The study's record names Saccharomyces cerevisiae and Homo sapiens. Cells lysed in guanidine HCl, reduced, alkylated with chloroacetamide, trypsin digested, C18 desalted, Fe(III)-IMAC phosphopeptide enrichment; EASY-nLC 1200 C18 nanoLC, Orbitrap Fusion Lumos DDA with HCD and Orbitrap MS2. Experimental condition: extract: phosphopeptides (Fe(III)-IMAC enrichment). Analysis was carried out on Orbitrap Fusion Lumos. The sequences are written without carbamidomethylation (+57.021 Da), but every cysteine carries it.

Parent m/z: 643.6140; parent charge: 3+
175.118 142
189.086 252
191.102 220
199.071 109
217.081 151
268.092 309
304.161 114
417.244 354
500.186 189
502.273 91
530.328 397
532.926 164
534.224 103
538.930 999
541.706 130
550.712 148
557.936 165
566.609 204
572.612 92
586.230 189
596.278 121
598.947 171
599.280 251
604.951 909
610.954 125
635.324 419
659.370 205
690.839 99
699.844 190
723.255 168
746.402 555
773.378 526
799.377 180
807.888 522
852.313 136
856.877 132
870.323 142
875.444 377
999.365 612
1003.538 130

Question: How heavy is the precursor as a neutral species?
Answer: Take the m/z, subtract 1.00728, multiply what remains by 3, and you get 1927.820 Da.

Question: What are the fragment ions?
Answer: y1 = 175.118; y2 = 304.161; y3 = 417.244; y4 = 530.328; y5 = 659.370; y6 = 746.402; y7 = 875.444; y8 = 1003.538; y8 2+ = 502.273; y10 2+ = 635.324; y11 2+ = 699.844; y12 2+ = 773.378; y13 2+ = 856.877; b2 = 217.081; y11-H2O 2+ = 690.839; y13-H3PO4 2+ = 807.888; b2-H2O = 199.071; a2 = 189.086; p-H3PO4 3+ = 610.954

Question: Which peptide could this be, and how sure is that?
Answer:
#1 DTS(+79.97)FEHEKESEILER | 0.99

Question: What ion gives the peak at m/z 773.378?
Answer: The signal at m/z 773.378 corresponds to y12 2+, namely the last 12 residues (FEHEKESEILER), charge 2+.